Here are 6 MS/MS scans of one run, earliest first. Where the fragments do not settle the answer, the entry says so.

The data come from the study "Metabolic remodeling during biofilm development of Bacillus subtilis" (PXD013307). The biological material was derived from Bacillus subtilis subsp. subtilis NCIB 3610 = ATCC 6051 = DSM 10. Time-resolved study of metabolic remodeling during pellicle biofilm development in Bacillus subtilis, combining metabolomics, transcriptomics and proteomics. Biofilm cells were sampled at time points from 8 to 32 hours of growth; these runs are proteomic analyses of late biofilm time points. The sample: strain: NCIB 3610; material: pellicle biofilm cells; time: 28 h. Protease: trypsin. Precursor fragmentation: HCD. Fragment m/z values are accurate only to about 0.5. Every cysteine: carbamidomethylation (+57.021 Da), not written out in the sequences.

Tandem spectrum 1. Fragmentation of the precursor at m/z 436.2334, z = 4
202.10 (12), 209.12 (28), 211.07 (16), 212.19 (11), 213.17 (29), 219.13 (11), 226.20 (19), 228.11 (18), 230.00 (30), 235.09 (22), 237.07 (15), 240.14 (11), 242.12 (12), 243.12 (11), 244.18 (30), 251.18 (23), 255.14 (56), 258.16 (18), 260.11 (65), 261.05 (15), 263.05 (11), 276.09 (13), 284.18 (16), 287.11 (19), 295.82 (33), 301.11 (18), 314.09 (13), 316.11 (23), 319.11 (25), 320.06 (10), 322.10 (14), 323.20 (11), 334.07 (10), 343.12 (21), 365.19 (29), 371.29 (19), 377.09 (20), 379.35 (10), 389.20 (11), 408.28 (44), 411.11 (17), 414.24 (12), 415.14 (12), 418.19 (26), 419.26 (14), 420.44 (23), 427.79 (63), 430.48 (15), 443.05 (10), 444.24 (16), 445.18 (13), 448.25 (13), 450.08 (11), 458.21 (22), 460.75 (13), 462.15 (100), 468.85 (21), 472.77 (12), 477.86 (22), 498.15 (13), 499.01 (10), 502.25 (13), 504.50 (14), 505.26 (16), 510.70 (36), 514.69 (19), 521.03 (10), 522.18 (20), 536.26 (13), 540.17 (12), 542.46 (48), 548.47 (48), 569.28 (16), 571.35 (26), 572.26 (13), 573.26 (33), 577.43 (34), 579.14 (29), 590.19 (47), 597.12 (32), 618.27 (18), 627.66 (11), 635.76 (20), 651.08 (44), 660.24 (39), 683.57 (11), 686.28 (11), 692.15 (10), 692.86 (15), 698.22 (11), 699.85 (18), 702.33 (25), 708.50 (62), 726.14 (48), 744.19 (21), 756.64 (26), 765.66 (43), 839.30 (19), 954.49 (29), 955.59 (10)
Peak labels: 260.11 [y2] | 708.50 [y12^2] | 548.47 [y14^3] | 651.08 [y11^2] | 765.66 [y13^2] | 660.24 [b6] | 510.70 [y13^3] | 577.43 [y10^2] | 573.26 [y5] | 954.49 [y8] | 213.17 [b2] | 702.33 [y6] | 420.44 [y7^2] | 477.86 [y8^2] | 839.30 [y7] | 502.25 [y4] | 242.12 [y2-H2O] | 389.20 [y3] | 955.59 [y8 M+1]
Top hit: VLNDFAKN[+0.9840]HEALEIK, good
Protein: Large ribosomal subunit protein uL10 (rplJ, P42923); Organism: Bacillus subtilis; Observed mass: 1740.904 Da

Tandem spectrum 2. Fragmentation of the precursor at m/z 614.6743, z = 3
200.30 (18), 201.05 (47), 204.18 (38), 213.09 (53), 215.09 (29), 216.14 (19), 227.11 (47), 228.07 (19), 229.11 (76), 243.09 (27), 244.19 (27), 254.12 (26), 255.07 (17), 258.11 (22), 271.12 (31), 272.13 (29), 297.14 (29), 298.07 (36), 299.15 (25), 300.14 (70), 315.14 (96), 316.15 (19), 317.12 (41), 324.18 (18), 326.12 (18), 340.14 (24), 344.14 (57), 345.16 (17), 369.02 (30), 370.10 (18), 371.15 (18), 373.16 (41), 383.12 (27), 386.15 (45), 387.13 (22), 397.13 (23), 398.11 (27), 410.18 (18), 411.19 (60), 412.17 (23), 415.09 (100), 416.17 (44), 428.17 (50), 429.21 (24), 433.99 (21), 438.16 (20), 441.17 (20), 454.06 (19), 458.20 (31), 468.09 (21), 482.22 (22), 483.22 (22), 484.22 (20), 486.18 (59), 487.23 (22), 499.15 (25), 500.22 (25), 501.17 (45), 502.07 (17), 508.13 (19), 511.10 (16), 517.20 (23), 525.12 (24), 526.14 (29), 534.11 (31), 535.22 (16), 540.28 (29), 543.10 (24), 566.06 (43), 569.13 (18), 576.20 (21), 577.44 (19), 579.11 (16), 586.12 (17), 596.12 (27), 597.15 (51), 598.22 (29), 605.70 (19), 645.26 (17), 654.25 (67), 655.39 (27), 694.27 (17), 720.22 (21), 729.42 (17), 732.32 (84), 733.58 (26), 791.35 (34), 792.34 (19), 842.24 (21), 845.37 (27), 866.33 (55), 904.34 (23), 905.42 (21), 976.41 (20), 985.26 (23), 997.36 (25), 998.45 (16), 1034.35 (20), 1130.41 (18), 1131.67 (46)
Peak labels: 732.32 [y7] | 654.25 [b5] | 411.19 [b3] | 866.33 [b7] | 416.17 [y4] | 317.12 [y3] | 204.18 [y2] | 298.07 [b2] | 271.12 [b4^2] | 540.28 [b4] | 845.37 [y8] | 655.39 [b5 M+1] | 499.15 [b8^2 or y5-H2O] | 997.36 [b8] | 412.17 [b3 M+1] | 517.20 [y5] | 976.41 [y9] | 645.26 [y6] | 998.45 [b8 M+1]
Top hit: K[+70.0419]VLENPDMISQTVLGK, fair
Observed mass: 1841.001 Da

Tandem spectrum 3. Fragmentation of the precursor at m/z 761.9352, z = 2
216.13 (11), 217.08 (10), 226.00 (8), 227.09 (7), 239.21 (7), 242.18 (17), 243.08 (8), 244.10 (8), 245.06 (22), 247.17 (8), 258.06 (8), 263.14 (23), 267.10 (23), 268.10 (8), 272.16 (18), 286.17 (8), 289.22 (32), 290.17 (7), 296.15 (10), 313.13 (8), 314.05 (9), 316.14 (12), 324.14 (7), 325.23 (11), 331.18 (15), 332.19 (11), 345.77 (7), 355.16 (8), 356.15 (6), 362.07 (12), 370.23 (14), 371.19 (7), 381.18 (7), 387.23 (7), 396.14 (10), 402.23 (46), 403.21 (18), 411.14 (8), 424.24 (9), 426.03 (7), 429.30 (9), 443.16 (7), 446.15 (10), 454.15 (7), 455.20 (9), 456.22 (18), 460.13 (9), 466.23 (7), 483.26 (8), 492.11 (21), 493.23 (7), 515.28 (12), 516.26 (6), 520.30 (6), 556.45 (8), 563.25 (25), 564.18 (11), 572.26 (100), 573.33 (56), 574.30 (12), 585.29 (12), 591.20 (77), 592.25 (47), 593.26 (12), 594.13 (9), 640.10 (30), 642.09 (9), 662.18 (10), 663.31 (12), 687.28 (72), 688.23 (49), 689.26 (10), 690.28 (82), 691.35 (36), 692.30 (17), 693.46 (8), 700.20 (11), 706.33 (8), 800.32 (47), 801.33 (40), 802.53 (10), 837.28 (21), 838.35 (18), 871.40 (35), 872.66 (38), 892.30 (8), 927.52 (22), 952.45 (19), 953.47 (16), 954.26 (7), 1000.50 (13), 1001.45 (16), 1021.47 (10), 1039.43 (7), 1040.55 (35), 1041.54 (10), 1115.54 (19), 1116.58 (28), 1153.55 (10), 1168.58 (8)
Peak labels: 1040.55 [y9] | 927.52 [y8] | 456.22 [y4] | 242.18 [b3] | 370.23 [b4] | 585.29 [y5] | 700.20 [y6] | 1041.54 [y9 M+1] | 1153.55 [y10] | 483.26 [b5] | 706.33 [b7-H2O] | 466.23 [b5-NH3]
Top hit: AGIQIIQVDEPALR, tentative
Observed mass: 1521.856 Da

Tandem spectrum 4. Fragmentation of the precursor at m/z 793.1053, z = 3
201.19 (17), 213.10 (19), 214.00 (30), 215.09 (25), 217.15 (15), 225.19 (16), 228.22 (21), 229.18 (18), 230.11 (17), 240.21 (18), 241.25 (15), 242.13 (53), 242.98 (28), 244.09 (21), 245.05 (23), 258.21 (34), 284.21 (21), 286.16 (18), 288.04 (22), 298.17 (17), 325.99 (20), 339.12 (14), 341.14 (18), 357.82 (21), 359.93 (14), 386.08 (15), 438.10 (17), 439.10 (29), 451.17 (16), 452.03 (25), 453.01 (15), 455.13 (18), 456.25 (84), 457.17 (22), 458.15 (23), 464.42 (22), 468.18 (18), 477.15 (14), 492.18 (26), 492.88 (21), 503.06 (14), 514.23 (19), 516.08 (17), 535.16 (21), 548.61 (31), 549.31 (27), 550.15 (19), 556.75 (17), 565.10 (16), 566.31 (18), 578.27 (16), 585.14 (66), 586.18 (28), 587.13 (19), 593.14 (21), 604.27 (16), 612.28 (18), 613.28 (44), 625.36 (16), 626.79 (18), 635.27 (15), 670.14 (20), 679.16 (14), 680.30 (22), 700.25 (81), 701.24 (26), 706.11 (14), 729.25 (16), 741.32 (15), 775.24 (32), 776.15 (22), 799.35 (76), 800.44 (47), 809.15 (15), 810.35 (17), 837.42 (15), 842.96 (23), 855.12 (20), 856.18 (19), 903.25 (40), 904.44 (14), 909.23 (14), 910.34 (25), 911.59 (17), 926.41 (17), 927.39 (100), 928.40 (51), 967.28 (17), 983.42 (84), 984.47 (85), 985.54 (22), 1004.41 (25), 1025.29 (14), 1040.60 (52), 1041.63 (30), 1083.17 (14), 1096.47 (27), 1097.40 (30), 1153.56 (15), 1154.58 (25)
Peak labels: 927.39 [y8] | 983.42 [b9] | 456.25 [y4] | 700.25 [y6] | 799.35 [y7] | 585.14 [y5] | 1040.60 [y9] | 928.40 [y8 M+1] | 800.44 [y7 M+1] | 613.28 [b11^2] | 548.61 [b10^2] | 1041.63 [y9 M+1] | 214.00 [b3^2] | 586.18 [y5 M+1] | 1096.47 [b10] | 492.18 [b9^2] | 701.24 [y6 M+1] | 910.34 [y8-NH3] | 288.04 [y2] | 457.17 [y4 M+1] | 341.14 [y3-H2O] | 926.41 [b8] | 1153.56 [y10]
Top hit: EVK[+70.0419]ALEDAGIQIIQVDEPALR, tentative
Observed mass: 2376.294 Da

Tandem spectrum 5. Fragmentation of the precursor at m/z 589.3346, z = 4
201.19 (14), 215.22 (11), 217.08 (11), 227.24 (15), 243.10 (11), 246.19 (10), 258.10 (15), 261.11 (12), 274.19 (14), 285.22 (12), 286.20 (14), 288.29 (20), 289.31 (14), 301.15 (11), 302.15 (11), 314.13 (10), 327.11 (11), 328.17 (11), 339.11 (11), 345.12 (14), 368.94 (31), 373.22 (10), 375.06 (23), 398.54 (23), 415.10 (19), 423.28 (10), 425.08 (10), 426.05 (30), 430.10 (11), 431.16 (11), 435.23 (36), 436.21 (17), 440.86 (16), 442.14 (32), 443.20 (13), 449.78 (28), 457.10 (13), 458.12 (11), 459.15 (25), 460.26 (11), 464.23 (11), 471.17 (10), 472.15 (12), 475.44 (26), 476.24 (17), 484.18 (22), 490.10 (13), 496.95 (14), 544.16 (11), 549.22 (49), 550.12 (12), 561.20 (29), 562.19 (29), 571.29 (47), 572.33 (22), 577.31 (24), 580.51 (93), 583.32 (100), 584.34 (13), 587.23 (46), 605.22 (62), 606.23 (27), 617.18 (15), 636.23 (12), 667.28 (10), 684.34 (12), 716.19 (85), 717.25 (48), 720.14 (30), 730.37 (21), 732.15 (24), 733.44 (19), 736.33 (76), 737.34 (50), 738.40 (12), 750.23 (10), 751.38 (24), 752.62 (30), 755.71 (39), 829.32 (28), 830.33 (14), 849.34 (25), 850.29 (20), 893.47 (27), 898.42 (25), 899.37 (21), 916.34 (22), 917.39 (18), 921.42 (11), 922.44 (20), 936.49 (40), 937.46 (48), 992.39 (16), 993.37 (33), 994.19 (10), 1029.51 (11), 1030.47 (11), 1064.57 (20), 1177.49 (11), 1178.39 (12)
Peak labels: 755.71 [y14^2] | 442.14 [y4] | 720.14 [y13^2] | 898.42 [b8-H2O or b16-H2O^2] | 916.34 [b8] | 345.12 [y3] | 443.20 [y4 M+1] | 684.34 [y12^2] | 301.15 [b2] | 246.19 [y2] | 423.28 [b7^2]
Top hit: HYFNIGIAADTEK[+70.0419]GLLVPVVK, fair
Observed mass: 2353.309 Da

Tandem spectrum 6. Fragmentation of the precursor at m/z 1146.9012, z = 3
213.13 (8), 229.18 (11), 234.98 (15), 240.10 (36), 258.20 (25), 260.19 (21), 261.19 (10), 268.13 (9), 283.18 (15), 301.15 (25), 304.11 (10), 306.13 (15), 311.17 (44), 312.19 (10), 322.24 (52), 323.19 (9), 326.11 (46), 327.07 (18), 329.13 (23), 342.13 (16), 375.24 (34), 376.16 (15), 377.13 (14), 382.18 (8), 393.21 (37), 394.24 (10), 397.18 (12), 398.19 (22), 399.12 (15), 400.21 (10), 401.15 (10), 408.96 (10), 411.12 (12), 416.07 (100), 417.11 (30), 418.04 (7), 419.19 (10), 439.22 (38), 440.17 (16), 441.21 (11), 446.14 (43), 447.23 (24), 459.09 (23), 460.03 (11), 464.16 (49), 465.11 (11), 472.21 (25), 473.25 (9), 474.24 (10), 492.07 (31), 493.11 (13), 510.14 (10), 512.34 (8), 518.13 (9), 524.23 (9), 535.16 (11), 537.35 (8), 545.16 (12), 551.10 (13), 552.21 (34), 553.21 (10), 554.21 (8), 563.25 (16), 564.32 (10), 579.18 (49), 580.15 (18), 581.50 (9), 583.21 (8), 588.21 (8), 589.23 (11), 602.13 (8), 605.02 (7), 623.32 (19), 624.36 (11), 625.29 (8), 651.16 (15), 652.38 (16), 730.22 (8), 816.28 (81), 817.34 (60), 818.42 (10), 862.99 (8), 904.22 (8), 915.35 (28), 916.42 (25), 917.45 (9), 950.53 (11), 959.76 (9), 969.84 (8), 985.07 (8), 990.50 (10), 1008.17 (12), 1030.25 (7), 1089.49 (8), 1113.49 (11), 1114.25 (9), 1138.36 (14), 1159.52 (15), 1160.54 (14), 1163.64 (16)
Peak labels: 816.28 [y6] | 322.24 [y2] | 311.17 [b4-H2O] | 240.10 [b3-H2O] | 492.07 [b5] | 915.35 [y7] | 258.20 [b3] | 459.09 [y3] | 329.13 [b4] | 563.25 [b6] | 1159.52 [y9] | 493.11 [b5 M+1] | 545.16 [b6-H2O] | 304.11 [y2-H2O] | 588.21 [y4] | 1030.25 [y8]
Top hit: AVSAYAPIDLLVNNAGTAYGGFIEDVPMEHFR as its M+1 isotope, fair or AVSAYAPIDLLVNN[+0.9840]AGTAYGGFIEDVPMEHFR, speculative or AVSAYAPIDLLVN[+0.9840]NAGTAYGGFIEDVPMEHFR, speculative
The extra dalton could be deamidation or an isotope peak.
Protein: Uncharacterized oxidoreductase YusZ (yusZ, P37959); Organism: Bacillus subtilis; Observed mass: 3437.682 Da (M+1 peak)